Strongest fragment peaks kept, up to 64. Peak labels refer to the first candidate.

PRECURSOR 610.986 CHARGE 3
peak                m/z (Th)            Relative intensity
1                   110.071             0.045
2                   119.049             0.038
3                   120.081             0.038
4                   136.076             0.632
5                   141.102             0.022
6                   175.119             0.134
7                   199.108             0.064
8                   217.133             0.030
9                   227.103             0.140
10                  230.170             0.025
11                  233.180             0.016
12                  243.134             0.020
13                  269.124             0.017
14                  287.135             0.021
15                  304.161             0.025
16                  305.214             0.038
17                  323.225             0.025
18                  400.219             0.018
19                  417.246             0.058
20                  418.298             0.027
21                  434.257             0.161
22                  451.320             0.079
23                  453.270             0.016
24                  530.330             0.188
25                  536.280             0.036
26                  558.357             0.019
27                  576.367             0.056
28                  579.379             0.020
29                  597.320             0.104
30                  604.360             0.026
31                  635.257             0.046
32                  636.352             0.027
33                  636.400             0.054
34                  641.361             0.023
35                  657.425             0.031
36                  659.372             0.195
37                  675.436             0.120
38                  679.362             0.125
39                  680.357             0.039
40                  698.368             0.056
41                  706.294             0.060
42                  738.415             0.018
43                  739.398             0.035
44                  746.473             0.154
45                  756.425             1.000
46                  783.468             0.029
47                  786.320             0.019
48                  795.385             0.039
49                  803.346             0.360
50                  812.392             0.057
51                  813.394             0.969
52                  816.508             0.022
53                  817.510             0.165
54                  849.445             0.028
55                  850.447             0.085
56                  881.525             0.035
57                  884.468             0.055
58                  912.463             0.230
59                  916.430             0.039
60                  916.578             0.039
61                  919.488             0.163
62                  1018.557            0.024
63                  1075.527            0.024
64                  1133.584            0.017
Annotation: 175.119 y1 +R, 304.161 y2 +E, 417.246 y3 +I, 530.330 y4 +I, 659.372 y5 +E, 756.425 y6 +P, 919.488 y7 +Y, 1018.557 y8 +V, 1133.584 y9 +D, 434.257 b1 +[TMTpro]-E, 597.320 b2 +Y, 698.368 b3 +T, 813.394 b4 +D, 912.463 b5 +V, 1075.527 b6 +Y, 287.135 y2-NH3, 400.219 y3-NH3, 641.361 y5-H2O, 738.415 y6-H2O, 739.398 y6-NH3, 680.357 b3-H2O, 795.385 b4-H2O, 884.468 a5, 199.108 internal-PE-CO, 227.103 internal-PE, 243.134 internal-EI, 453.270 internal-PEII, 136.076 imm Y, 305.214 cleaved tag
Leading candidate: [TMTpro]-EYTDVYPEIIER, 0.99
Theoretical neutral mass: 1829.9372 Da; Matched intensity: 69%; Order taken from the database: none
Likely co-fragmented peptide: [TMTpro]-C[Carbamidomethyl]AVVDVPFGGAK[TMTpro]/3 at m/z 610.01, with 451.320 y1, 536.280 b2, 579.379 y3, 636.400 y4, 783.468 y5, 849.445 b5

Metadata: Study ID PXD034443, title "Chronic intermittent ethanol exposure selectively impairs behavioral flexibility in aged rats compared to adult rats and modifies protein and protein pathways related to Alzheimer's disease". This sample is of Rattus norvegicus origin. Sample conditions: material: hippocampus; time: aged (70 weeks old at start); tmt mix: ethanol gavage and water gavage rats; fraction: 11. The protease used was trypsin. Acquisition was done on Q Exactive HF.